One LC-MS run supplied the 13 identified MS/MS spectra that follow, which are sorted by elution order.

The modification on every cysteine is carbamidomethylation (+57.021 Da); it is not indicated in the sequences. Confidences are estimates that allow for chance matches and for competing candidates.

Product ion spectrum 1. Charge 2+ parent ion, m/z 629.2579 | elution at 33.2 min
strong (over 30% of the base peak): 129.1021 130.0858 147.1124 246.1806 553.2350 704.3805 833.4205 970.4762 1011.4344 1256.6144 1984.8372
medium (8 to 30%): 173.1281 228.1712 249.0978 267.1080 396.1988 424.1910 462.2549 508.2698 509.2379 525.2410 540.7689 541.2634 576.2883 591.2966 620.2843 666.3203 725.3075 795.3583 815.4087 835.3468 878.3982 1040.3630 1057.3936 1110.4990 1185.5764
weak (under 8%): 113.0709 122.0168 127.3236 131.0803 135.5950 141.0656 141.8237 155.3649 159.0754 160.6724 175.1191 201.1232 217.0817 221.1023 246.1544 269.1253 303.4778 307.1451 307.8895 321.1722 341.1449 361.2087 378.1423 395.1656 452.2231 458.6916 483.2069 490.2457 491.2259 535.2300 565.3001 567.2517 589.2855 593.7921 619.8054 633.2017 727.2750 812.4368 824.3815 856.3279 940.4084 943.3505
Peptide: SLNSECDMSSK, probability 0.99
Peaks accounted for:
* 147.1124 = y1
* 321.1722 = y3
* 452.2231 = y4
* 567.2517 = y5
* 727.2750 = y6
* 856.3279 = y7
* 943.3505 = y8
* 1057.3936 = y9
* 201.1232 = b2
* 129.1021 = y1-H2O
* 130.0858 = y1-NH3
* 1040.3630 = y9-NH3
* 173.1281 = a2
Probable co-eluting peptide: ASQHELETDVK, 2+, precursor 628.81. Ions: b2 159.0754, y2 246.1806, y3 361.2087, b4 424.1910, y4 462.2549, b5 553.2350, y5 591.2966, b6 666.3203, y6 704.3805, b7 795.3583, y7 833.4205, b9 1011.4344, y10 1185.5764

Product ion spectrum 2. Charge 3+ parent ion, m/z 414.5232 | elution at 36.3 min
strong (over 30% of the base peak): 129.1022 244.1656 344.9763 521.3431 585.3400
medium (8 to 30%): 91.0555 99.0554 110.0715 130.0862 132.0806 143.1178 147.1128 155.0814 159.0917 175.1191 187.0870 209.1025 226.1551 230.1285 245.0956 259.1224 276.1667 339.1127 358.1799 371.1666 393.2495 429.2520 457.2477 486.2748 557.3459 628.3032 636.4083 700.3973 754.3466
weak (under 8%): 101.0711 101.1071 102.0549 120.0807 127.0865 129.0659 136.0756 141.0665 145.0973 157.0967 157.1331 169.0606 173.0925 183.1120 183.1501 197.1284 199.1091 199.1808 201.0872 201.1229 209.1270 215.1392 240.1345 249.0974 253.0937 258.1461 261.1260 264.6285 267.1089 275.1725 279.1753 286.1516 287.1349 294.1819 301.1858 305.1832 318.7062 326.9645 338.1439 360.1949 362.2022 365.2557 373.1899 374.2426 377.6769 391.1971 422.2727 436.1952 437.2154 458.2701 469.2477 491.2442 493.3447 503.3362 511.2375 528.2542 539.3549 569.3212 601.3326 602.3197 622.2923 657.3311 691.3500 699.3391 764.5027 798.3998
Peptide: WTAEPEHDTR, probability 0.90
Peaks accounted for:
* 175.1191 = y1
* 276.1667 = y2
* 391.1971 = y3
* 528.2542 = y4
* 264.6285 = y4(2+)
* 754.3466 = y6
* 377.6769 = y6(2+)
* 102.0549 = immonium E
* 110.0715 = immonium H
* 159.0917 = immonium W

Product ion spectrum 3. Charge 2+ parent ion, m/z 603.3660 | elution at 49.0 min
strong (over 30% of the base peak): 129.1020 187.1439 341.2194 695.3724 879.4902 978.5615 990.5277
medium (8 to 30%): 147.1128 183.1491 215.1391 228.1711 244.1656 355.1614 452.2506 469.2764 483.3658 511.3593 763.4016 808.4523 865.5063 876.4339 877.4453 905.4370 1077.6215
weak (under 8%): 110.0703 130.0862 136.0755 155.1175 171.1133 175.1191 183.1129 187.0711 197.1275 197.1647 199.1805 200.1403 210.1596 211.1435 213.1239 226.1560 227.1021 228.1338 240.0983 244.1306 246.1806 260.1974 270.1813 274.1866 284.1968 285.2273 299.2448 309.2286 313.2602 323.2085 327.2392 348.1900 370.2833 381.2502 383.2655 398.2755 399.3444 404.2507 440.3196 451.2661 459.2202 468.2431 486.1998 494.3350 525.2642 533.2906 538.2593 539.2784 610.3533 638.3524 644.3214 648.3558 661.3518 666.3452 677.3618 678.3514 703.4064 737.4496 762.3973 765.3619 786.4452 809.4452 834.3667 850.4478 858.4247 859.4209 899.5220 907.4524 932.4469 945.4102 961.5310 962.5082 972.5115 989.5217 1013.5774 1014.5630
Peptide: KVVALPEQPPK, probability 0.99
Peaks accounted for:
* 147.1128 = y1
* 244.1656 = y2
* 341.2194 = y3
* 469.2764 = y4
* 695.3724 = y6
* 348.1900 = y6(2+)
* 808.4523 = y7
* 879.4902 = y8
* 978.5615 = y9
* 1077.6215 = y10
* 228.1711 = b2
* 327.2392 = b3
* 398.2755 = b4
* 511.3593 = b5
* 737.4496 = b7
* 865.5063 = b8
* 129.1020 = y1-H2O
* 130.0862 = y1-NH3
* 226.1560 = y2-H2O
* 323.2085 = y3-H2O
* 451.2661 = y4-H2O
* 452.2506 = y4-NH3
* 677.3618 = y6-H2O
* 678.3514 = y6-NH3
* 961.5310 = y9-NH3
* 210.1596 = b2-H2O
* 211.1435 = b2-NH3
* 309.2286 = b3-H2O
* 381.2502 = b4-NH3
* 494.3350 = b5-NH3
* 299.2448 = a3
* 370.2833 = a4
* 483.3658 = a5
* 171.1133 = internal VA
* 227.1021 = internal PE
* 270.1813 = internal VVA
* 284.1968 = internal VAL
* 355.1614 = internal PEQ
* 383.2655 = internal VVAL
* 468.2431 = internal LPEQ
Probable co-eluting peptide: TLLNTQEGTVK, 2+, precursor 602.33. Ions: b2 215.1391, y2 246.1806, y4 404.2507, y5 533.2906, y6 661.3518, y7 762.3973, y9 989.5217

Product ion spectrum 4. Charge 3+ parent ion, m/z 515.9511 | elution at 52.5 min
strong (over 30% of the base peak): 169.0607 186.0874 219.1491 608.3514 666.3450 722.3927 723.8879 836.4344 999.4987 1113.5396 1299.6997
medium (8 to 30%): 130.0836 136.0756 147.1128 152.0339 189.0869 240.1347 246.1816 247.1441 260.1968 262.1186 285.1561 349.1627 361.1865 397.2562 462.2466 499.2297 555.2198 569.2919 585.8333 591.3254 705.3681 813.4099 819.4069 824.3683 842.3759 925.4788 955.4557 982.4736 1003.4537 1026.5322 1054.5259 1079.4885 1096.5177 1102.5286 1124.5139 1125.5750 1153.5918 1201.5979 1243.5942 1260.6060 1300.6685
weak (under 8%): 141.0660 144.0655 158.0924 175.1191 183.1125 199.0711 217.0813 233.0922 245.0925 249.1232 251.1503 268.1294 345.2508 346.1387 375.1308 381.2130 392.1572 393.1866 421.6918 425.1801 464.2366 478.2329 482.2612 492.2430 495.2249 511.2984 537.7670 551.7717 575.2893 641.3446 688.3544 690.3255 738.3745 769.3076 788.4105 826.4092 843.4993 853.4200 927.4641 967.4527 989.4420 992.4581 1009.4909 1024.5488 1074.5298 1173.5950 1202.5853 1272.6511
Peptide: VFEGNRPSNSIVVK, probability 0.99
Peaks accounted for:
* 147.1128 = y1
* 246.1816 = y2
* 345.2508 = y3
* 843.4993 = y8
* 585.8333 = y11(2+)
* 1299.6997 = y12
* 723.8879 = y13(2+)
* 247.1441 = b2
* 1201.5979 = b11
* 1300.6685 = b12
* 641.3446 = y12-H2O(2+)
* 492.2430 = b9-H2O(2+)
* 219.1491 = a2
* 1173.5950 = a11
Probable co-eluting peptide: GQVFNYNNPNHLK, 3+, precursor 515.59. Ions: b2 186.0874, y2 260.1968, b3 285.1561, y3 397.2562, y4 511.2984, y5 608.3514, y6 722.3927, y7 836.4344, y8 999.4987, y9 1113.5396, y10 1260.6060

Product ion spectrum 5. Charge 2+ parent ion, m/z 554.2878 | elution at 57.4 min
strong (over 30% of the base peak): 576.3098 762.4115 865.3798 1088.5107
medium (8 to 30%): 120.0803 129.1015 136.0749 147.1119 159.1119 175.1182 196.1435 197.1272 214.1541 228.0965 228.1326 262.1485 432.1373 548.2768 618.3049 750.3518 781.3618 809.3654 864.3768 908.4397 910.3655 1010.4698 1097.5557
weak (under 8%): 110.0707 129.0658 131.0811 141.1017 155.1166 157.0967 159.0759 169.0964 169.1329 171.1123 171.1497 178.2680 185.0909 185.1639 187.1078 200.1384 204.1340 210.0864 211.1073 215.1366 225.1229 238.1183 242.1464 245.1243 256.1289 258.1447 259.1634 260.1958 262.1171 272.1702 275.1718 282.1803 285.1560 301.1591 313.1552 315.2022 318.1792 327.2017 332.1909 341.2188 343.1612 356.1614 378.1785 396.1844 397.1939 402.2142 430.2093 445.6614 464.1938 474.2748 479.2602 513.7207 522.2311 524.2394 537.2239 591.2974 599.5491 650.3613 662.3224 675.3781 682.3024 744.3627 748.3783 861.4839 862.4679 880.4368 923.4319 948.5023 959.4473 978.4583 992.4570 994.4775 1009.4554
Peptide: LNVYNDELK, probability 0.90
Peaks accounted for:
* 147.1119 = y1
* 260.1958 = y2
* 618.3049 = y5
* 781.3618 = y6
* 880.4368 = y7
* 994.4775 = y8
* 228.1326 = b2
* 327.2017 = b3
* 129.1015 = y1-H2O
* 211.1073 = b2-NH3
* 200.1384 = a2
* 136.0749 = immonium Y

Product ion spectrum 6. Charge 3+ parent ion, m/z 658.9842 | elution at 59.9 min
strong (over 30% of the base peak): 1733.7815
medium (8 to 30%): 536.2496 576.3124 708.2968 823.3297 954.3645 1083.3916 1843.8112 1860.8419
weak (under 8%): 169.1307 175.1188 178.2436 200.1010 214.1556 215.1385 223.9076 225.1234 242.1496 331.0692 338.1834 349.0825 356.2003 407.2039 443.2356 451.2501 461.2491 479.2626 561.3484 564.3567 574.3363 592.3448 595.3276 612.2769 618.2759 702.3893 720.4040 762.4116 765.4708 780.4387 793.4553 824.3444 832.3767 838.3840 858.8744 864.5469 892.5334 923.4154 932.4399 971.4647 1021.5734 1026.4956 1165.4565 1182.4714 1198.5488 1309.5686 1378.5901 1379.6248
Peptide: IQAQRPVVEMDGDEMTR, probability 0.99
Peaks accounted for:
* 175.1188 = y1
* 407.2039 = y3
* 536.2496 = y4
* 708.2968 = y6
* 823.3297 = y7
* 954.3645 = y8
* 1083.3916 = y9
* 1182.4714 = y10
* 1378.5901 = y12
* 1733.7815 = y15
* 242.1496 = b2
* 793.4553 = b7
* 892.5334 = b8
* 1021.5734 = b9
* 1165.4565 = y10-NH3
* 858.8744 = y15-NH3(2+)
* 1843.8112 = y16-H2O
* 225.1234 = b2-NH3
* 214.1556 = a2
* 765.4708 = a7
* 200.1010 = internal QA
* 356.2003 = internal AQR

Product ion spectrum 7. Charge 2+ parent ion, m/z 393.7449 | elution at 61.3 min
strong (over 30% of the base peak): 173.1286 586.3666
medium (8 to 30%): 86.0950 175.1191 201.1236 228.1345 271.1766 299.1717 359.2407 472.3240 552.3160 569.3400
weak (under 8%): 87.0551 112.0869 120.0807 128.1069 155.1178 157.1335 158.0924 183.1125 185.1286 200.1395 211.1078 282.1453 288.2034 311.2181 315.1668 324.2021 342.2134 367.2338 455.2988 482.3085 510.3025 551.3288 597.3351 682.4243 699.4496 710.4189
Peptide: SLNLALR, probability 0.99
Peaks accounted for:
* 175.1191 = y1
* 288.2034 = y2
* 359.2407 = y3
* 472.3240 = y4
* 586.3666 = y5
* 699.4496 = y6
* 201.1236 = b2
* 315.1668 = b3
* 158.0924 = y1-NH3
* 271.1766 = y2-NH3
* 342.2134 = y3-NH3
* 455.2988 = y4-NH3
* 569.3400 = y5-NH3
* 682.4243 = y6-NH3
* 183.1125 = b2-H2O
* 173.1286 = a2
* 157.1335 = internal LA-CO
* 185.1286 = internal LA
* 200.1395 = internal LN-CO
* 228.1345 = internal LN
* 299.1717 = internal NLA
* 86.0950 = immonium L/I
* 87.0551 = immonium N
* 112.0869 = immonium R-NH3

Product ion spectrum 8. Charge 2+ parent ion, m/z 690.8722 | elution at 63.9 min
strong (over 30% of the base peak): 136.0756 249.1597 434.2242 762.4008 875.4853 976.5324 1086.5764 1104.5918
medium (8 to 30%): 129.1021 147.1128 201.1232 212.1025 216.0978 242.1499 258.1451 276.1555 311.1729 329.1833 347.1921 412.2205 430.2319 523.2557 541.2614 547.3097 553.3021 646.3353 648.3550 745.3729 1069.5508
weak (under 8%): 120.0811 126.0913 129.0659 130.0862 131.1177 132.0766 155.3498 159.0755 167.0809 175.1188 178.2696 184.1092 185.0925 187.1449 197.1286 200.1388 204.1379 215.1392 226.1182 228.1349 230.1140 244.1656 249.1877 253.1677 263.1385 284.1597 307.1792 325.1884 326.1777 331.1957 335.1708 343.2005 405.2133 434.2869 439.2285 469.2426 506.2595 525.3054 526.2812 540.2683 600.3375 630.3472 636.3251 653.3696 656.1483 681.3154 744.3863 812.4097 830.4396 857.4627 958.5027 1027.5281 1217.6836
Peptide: YLQTLNTISAEK, probability 0.99
Peaks accounted for:
* 147.1128 = y1
* 276.1555 = y2
* 347.1921 = y3
* 434.2242 = y4
* 547.3097 = y5
* 648.3550 = y6
* 762.4008 = y7
* 875.4853 = y8
* 976.5324 = y9
* 1104.5918 = y10
* 1217.6836 = y11
* 405.2133 = b3
* 506.2595 = b4
* 129.1021 = y1-H2O
* 130.0862 = y1-NH3
* 258.1451 = y2-H2O
* 329.1833 = y3-H2O
* 630.3472 = y6-H2O
* 744.3863 = y7-H2O
* 745.3729 = y7-NH3
* 1086.5764 = y10-H2O
* 600.3375 = y11-H2O(2+)
* 249.1597 = a2
* 159.0755 = internal SA
* 187.1449 = internal TL-CO
* 197.1286 = internal TL-H2O
* 200.1388 = internal LN-CO
* 201.1232 = internal IS
* 212.1025 = internal QT-H2O
* 215.1392 = internal TL
* 216.0978 = internal NT
* 228.1349 = internal LN
* 230.1140 = internal QT
* 242.1499 = internal LQ
* 325.1884 = internal LQT-H2O
* 343.2005 = internal LQT
* 430.2319 = internal TLNT
* 136.0756 = immonium Y

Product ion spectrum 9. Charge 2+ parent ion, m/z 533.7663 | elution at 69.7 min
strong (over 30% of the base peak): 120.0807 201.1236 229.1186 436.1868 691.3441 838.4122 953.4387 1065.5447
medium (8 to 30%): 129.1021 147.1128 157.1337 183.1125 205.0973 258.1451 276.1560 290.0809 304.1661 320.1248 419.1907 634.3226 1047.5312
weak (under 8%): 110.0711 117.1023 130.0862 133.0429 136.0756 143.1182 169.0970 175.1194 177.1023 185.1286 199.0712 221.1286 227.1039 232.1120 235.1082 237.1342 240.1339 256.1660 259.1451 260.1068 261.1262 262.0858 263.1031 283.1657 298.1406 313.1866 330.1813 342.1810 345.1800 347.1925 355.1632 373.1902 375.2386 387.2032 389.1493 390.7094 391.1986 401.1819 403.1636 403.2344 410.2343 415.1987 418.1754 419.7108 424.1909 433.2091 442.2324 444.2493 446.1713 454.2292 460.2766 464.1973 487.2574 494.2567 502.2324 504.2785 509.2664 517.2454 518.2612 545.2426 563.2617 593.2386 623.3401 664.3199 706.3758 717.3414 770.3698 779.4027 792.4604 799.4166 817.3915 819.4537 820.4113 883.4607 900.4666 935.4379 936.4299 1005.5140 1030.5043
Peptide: LDFGVVCEK, probability 0.99
Peaks accounted for:
* 147.1128 = y1
* 276.1560 = y2
* 436.1868 = y3
* 634.3226 = y5
* 691.3441 = y6
* 838.4122 = y7
* 419.7108 = y7(2+)
* 953.4387 = y8
* 229.1186 = b2
* 433.2091 = b4
* 129.1021 = y1-H2O
* 130.0862 = y1-NH3
* 258.1451 = y2-H2O
* 418.1754 = y3-H2O
* 517.2454 = y4-H2O
* 935.4379 = y8-H2O
* 415.1987 = b4-H2O
* 201.1236 = a2
* 177.1023 = internal FG-CO
* 205.0973 = internal FG
* 232.1120 = internal VC-CO
* 235.1082 = internal DF-CO
* 256.1660 = internal GVV
* 260.1068 = internal VC
* 262.0858 = internal CE-CO
* 263.1031 = internal DF
* 290.0809 = internal CE
* 304.1661 = internal FGV
* 320.1248 = internal DFG
* 389.1493 = internal VCE
* 403.2344 = internal FGVV
* 419.1907 = internal DFGV
* 120.0807 = immonium F
* 133.0429 = immonium C(cam)

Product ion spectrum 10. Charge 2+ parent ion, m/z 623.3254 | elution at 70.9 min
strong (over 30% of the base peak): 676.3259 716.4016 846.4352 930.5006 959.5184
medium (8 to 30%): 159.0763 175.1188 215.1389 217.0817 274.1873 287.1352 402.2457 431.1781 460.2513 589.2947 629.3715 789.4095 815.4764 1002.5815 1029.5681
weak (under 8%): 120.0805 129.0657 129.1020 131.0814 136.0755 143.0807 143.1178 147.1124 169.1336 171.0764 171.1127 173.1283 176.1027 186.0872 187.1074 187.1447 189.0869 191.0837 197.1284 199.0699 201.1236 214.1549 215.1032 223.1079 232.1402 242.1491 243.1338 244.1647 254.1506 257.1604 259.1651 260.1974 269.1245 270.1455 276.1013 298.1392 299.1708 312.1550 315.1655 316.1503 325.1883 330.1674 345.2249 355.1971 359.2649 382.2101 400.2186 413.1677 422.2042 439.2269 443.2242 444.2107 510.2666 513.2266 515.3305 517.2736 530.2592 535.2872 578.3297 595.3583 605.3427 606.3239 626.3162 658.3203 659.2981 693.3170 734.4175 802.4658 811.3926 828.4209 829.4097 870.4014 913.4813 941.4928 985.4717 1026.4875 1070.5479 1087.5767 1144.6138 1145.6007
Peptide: TDVDVSNLGIGR, probability 0.99
Peaks accounted for:
* 175.1188 = y1
* 232.1402 = y2
* 345.2249 = y3
* 402.2457 = y4
* 515.3305 = y5
* 629.3715 = y6
* 716.4016 = y7
* 815.4764 = y8
* 930.5006 = y9
* 1029.5681 = y10
* 217.0817 = b2
* 316.1503 = b3
* 431.1781 = b4
* 913.4813 = y9-NH3
* 199.0699 = b2-H2O
* 298.1392 = b3-H2O
* 413.1677 = b4-H2O
* 189.0869 = a2
* 315.1655 = internal SNL

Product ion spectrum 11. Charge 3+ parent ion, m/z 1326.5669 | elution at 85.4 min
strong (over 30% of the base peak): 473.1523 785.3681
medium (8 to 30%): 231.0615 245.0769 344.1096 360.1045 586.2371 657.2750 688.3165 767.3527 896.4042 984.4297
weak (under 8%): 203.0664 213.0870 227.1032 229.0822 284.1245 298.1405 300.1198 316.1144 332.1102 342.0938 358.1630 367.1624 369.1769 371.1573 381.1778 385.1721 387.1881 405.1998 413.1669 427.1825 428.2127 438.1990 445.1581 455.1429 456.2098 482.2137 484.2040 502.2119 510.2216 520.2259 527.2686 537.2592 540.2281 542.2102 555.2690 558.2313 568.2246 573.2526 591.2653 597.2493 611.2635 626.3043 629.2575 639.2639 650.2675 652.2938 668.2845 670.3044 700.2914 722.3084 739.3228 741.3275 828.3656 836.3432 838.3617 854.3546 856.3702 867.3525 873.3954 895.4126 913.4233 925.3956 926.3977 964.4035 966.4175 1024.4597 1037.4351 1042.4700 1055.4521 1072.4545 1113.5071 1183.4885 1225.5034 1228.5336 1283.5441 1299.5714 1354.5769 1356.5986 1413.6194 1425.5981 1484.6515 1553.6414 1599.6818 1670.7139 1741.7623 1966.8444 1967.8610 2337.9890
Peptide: (ac)-ADDELAPDATAVDDAQPSDAPEAADAGGADAEQPPADEEK, probability 0.99
Peaks accounted for:
* 405.1998 = y3
* 520.2259 = y4
* 591.2653 = y5
* 688.3165 = y6
* 785.3681 = y7
* 913.4233 = y8
* 1042.4700 = y9
* 1113.5071 = y10
* 1228.5336 = y11
* 1299.5714 = y12
* 1356.5986 = y13
* 1413.6194 = y14
* 1484.6515 = y15
* 1599.6818 = y16
* 1670.7139 = y17
* 1741.7623 = y18
* 1967.8610 = y20
* 984.4297 = y20(2+)
* 2337.9890 = y24
* 229.0822 = b2
* 344.1096 = b3
* 473.1523 = b4
* 586.2371 = b5
* 657.2750 = b6
* 387.1881 = y3-H2O
* 502.2119 = y4-H2O
* 573.2526 = y5-H2O
* 670.3044 = y6-H2O
* 767.3527 = y7-H2O
* 895.4126 = y8-H2O
* 896.4042 = y8-NH3
* 1024.4597 = y9-H2O
* 455.1429 = b4-H2O
* 568.2246 = b5-H2O
* 639.2639 = b6-H2O
* 316.1144 = a3
* 445.1581 = a4
* 203.0664 = internal SD
* 213.0870 = internal PD
* 227.1032 = internal PE
* 231.0615 = internal DD
* 245.0769 = internal DE
* 284.1245 = internal APD
* 298.1405 = internal APE
* 300.1198 = internal PSD
* 342.0938 = internal DDE-H2O
* 358.1630 = internal DEL
* 360.1045 = internal DDE
* 369.1769 = internal APEA
* 371.1573 = internal PSDA
* 381.1778 = internal PPAD
* 385.1721 = internal PDAT
* 413.1669 = internal DAPE
* 456.2098 = internal PDATA
* 484.2040 = internal PEAAD
* 510.2216 = internal PPADE
* 542.2102 = internal PADEE
* 597.2493 = internal PSDAPE

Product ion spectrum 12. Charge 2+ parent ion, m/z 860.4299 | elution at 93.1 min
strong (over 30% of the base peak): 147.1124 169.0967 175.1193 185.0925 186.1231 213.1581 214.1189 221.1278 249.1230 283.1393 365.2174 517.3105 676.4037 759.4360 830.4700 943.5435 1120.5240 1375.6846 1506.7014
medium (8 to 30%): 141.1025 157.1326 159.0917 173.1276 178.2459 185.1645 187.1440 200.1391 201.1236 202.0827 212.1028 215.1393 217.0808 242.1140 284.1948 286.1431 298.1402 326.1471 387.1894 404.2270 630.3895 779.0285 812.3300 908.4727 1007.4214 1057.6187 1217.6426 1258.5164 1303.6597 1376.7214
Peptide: NVMGTCNLAEILTQR, probability 0.99
Peaks accounted for:
* 175.1193 = y1
* 404.2270 = y3
* 517.3105 = y4
* 630.3895 = y5
* 759.4360 = y6
* 830.4700 = y7
* 943.5435 = y8
* 1057.6187 = y9
* 1217.6426 = y10
* 1375.6846 = y12
* 214.1189 = b2
* 186.1231 = a2

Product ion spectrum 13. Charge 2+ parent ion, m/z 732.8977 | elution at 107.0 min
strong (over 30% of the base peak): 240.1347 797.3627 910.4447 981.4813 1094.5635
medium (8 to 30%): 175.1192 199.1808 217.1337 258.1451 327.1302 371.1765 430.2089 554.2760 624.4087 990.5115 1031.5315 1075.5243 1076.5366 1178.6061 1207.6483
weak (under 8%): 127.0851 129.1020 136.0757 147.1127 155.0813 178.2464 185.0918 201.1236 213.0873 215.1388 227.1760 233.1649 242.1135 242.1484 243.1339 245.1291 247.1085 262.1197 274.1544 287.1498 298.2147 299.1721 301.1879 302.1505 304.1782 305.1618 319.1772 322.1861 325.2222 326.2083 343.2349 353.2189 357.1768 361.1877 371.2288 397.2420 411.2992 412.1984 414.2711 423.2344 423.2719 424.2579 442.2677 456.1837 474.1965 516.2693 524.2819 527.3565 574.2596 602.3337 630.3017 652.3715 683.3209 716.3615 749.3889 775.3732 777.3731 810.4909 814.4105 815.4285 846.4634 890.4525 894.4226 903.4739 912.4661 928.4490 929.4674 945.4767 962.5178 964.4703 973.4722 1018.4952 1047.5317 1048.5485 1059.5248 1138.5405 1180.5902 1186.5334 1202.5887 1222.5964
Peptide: GSLILALNEMTFR, probability 0.99
Peaks accounted for:
* 175.1192 = y1
* 322.1861 = y2
* 423.2344 = y3
* 554.2760 = y4
* 683.3209 = y5
* 797.3627 = y6
* 910.4447 = y7
* 981.4813 = y8
* 1094.5635 = y9
* 1207.6483 = y10
* 258.1451 = b3
* 371.2288 = b4
* 304.1782 = y2-H2O
* 305.1618 = y2-NH3
* 240.1347 = b3-H2O
* 353.2189 = b4-H2O
* 343.2349 = a4
* 199.1808 = internal LI-CO
* 201.1236 = internal SL
* 227.1760 = internal LI
* 298.2147 = internal ILA
* 299.1721 = internal ALN
* 357.1768 = internal LNE
* 411.2992 = internal LILA

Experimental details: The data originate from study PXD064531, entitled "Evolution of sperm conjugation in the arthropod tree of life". Conditions of this sample: organism: Cuerna striata; material: spermatostyles (pooled from several males); extract: SDS-PAGE gel slice, in-gel tryptic digest; fraction: gel slice 3. Protease for the digest: trypsin. Mass spectrometer: Orbitrap Fusion Lumos.